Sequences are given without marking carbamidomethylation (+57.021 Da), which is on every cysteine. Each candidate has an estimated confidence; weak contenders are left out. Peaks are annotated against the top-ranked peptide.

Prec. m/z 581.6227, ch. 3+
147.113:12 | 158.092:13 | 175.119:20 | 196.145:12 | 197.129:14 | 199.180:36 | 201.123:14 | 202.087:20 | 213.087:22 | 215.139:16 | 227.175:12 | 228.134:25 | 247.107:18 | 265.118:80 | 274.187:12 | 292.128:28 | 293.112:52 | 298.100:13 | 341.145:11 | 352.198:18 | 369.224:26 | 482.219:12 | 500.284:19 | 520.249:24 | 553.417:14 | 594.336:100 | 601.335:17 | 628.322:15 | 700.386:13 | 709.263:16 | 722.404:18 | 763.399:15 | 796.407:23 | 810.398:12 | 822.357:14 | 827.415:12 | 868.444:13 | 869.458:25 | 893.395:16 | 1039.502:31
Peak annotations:
y1 +K: 147.11
y5: 628.32
y7 +QA: 827.42
y9 +PD: 1039.50
y9++: 520.25
b2 +YE: 293.11
y2-NH3: 201.12
y7-NH3: 810.40
a2: 265.12
int(PDQ): 341.15
int(ACHL): 482.22
Matches:
* YEILNAPDQACHLAK, 85%
* other, 15%
Mods: only the fixed ones
Calculated monoisotopic mass: 1741.8458 Da
Precursor mass error: +0.3 ppm
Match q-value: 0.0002
Protein: DNA damage checkpoint protein rad24 (MMYC01_205052, A0A175W2D6)
Location: 190-204
Species: Madurella mycetomatis
Precursor neutral mass: 1741.846 Da

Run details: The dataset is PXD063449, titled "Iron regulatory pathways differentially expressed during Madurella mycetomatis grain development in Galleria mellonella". Biological source: Madurella mycetomatis. Conditions of this sample: strain: MM55; material: mycelia; treatment: iron limitation; time: 7 days; medium: iron-deplete yeast nitrogen base with glucose and glutamine, pH 6.5; extract: SDS lysate, FASP tryptic digest. Digestion: trypsin. Instrument = Q Exactive; fragmentation = HCD.